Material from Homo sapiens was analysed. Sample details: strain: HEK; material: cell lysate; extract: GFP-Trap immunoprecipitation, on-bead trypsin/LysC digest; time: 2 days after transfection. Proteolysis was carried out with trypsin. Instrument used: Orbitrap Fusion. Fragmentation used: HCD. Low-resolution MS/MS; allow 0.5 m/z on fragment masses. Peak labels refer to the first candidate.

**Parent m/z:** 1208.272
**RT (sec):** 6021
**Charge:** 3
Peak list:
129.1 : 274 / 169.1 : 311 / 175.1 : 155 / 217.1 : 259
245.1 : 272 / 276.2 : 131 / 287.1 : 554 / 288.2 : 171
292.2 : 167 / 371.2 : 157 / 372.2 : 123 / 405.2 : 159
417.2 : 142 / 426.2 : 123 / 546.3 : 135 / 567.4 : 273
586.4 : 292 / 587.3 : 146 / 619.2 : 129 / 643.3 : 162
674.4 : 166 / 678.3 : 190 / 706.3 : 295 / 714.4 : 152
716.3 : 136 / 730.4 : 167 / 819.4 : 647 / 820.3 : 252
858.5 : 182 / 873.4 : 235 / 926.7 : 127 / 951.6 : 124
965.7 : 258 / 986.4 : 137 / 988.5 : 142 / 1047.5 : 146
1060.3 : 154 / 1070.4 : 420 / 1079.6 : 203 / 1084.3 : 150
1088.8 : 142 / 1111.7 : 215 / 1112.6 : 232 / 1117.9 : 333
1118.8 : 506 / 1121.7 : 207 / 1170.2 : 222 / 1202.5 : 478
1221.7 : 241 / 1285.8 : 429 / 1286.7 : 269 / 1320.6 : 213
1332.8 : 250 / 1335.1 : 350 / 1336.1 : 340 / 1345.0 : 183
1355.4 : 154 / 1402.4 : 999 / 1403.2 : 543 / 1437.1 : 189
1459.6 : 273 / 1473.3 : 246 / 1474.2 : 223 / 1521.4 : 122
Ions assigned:
* 175.1 = y1
* 417.2 = y3
* 546.3 = y4
* 643.3 = y5
* 678.3 = a7
* 706.3 = b7
* 730.4 = y6
* 819.4 = b8
* 820.3 = b8 isotope
* 858.5 = y7
* 873.4 = b17^2
* 1111.7 = y19^2
* 1112.6 = b31^3
* 1402.4 = y25^2
Possible identities:
1. DGIEPGHIPGTVNIPFTDFLSQEGLEKSPEEIR via the M+1 peak 0.45
2. DGIEPGHIPGTVNIPFTDFLSQ(deam)EGLEKSPEEIR 0.25
3. DGIEPGHIPGTVN(deam)IPFTDFLSQEGLEKSPEEIR 0.10
Protein's organism: Homo sapiens
Observed mass: 3621.794 Da (M+1 peak)